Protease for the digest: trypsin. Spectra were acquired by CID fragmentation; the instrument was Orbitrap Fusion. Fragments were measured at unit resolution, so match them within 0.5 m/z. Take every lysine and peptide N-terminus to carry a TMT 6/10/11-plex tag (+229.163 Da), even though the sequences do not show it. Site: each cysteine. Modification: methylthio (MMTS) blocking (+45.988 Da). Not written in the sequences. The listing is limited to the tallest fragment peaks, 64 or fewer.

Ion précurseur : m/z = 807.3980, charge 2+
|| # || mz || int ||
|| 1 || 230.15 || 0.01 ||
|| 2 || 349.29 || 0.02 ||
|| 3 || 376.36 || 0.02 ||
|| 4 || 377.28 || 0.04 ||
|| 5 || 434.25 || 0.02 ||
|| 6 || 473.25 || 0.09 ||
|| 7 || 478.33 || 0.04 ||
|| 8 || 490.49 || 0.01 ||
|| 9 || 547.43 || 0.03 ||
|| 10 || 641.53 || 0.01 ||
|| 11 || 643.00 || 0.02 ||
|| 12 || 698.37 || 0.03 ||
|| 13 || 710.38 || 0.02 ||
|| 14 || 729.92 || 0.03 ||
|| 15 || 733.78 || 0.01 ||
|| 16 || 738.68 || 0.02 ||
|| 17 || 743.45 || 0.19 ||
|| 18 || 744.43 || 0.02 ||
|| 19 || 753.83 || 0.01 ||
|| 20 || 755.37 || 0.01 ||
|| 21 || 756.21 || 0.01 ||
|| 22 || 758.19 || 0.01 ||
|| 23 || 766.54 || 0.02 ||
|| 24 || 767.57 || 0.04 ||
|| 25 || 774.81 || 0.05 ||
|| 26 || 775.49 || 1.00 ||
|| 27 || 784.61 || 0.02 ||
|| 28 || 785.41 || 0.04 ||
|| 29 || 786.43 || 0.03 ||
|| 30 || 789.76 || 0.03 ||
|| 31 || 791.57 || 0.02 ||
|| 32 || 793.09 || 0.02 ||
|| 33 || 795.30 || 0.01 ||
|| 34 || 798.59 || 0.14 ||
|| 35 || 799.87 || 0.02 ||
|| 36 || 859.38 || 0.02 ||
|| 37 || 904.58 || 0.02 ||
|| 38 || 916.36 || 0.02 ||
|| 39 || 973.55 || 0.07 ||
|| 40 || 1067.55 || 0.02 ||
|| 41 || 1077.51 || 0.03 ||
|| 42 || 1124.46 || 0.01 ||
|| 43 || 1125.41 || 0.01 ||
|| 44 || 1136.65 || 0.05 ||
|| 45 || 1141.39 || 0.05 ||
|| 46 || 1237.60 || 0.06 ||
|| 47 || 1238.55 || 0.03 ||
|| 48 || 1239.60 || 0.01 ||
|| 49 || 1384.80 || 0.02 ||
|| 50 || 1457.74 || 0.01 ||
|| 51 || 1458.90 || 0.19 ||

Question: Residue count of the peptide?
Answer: 10 residues long.

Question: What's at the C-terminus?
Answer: It is lysine (K).

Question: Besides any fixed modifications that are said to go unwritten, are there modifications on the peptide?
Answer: No, nothing to report.

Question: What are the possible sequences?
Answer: FTYGGCYGNK
How sure: 0.99

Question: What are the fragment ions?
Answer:
  798.59 parent-H2O²⁺
  473.25 y2-NH3
  973.55 y7
  1237.60 y9
  1136.65 y8
  377.28 b1
  478.33 b2
  547.43 y3
  1238.55 b9
  698.37 b4
  916.36 y6
  904.58 b6
  1067.55 b7
  349.29 a1
  376.36 y1
  1239.60 b9 M+1

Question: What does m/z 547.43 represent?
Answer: At m/z 547.43: y3, corresponding to the last 3 residues (GNK), charge 1+.

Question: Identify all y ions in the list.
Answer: y1, y3, y6, y7, y8 and y9.

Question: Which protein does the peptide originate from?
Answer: Kunitz-type protease inhibitor 1 (SPINT1, O43278), residues 419 to 428.